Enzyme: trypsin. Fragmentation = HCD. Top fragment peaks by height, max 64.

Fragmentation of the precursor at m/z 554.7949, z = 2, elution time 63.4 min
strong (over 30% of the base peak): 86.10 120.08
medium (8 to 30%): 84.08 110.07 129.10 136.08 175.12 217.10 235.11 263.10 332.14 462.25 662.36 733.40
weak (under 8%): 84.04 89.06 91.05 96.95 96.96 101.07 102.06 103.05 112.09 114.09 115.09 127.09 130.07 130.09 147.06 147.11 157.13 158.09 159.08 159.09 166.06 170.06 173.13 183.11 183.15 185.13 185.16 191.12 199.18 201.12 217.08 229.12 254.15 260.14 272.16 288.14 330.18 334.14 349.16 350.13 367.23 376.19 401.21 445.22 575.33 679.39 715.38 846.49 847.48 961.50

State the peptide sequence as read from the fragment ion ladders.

The neutral mass calculated from the precursor m/z 554.7949 and charge 2+ is 1107.575 Da.

y ladder, read from the C-terminal end, beginning with water plus a proton (19.018):
y1 175.12: +156.10 = R
y ion 349.16: +174.04 = a gap, not read here
y ion 462.25: +113.09 = L/I
y ion 575.33: +113.08 = L/I
y ion 662.36: +87.03 = S
y ion 733.40: +71.04 = A
y ion 846.49: +113.09 = L/I
y ion 961.50: +115.01 = D
From the last y ion to the intact peptide (MH+): 147.08 = F

b ladder as read from the N-terminus, with a proton (1.007) as the base:
b2 263.10: +262.09 = a gap that may be D + F, or M + M (this step gives no order)
b3 376.19: +113.09 = L/I

What the steps support is FDLASLL[174.04]R; they leave the rest open. I and L are not distinguished.

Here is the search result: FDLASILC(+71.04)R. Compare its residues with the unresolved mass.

174.04 Da is C(+71.04), whose residues add up to 174.046.
Peptide mass: 1107.575 Da (calculated).

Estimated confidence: 0.90
Interpreted peaks: 86.10 -> imm L/I | 112.09 -> imm R-NH3 | 120.08 -> imm F | 157.13 -> internal LA-CO | 158.09 -> y1-NH3 | 159.08 -> internal AS | 173.13 -> internal SI-CO | 175.12 -> y1 | 183.11 -> internal SI-H2O | 185.13 -> internal LA | 201.12 -> internal SI | 229.12 -> internal DL | 235.11 -> a2 | 254.15 -> internal LAS-H2O | 260.14 -> internal LC(+71.04)-CO | 263.10 -> b2 | 272.16 -> internal LAS | 288.14 -> internal LC(+71.04) | 332.14 -> y2-NH3 | 349.16 -> y2 | 376.19 -> b3 | 445.22 -> y3-NH3 | 462.25 -> y3 | 575.33 -> y4 | 662.36 -> y5 | 715.38 -> y6-H2O | 733.40 -> y6 | 846.49 -> y7 | 961.50 -> y8